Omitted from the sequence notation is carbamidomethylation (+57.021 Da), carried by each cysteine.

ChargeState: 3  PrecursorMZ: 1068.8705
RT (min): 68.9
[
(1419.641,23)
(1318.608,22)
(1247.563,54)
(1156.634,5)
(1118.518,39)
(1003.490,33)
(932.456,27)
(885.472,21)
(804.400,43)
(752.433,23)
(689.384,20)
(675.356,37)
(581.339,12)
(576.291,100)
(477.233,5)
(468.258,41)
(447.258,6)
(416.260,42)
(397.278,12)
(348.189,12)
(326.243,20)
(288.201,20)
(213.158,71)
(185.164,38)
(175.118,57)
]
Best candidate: IVIAYEPIWAIGTGETATAEDAQEVCGAIR (99%)
Mods: only the fixed ones | Monoisotopic mass: 3203.5809 Da | Error: +2.7 ppm | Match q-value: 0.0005 | Observed mass: 3203.590 Da | Stretches of unproven order: I1-V2, Y5-E6, P7-A10, I11-A17, G27-A28
What each peak is:
* 175.118 = y1
* 185.164 = a2
* 213.158 = b2
* 288.201 = y2
* 326.243 = b3
* 348.189 = int IAY
* 397.278 = b4
* 416.260 = y4
* 447.258 = int VIAY
* 468.258 = int PIWA
* 477.233 = int IAYE
* 576.291 = y5
* 581.339 = int PIWAI
* 675.356 = y6
* 689.384 = b6
* 804.400 = y7
* 932.456 = y8
* 1003.490 = y9
* 1118.518 = y10
* 1156.634 = b10
* 1247.563 = y11
* 1318.608 = y12
* 1419.641 = y13

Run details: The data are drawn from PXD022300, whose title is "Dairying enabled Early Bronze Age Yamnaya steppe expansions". Conditions of this sample: organism: Homo sapiens; material: dental calculus (ancient). Digestion: trypsin. Spectrometer: Q Exactive HF.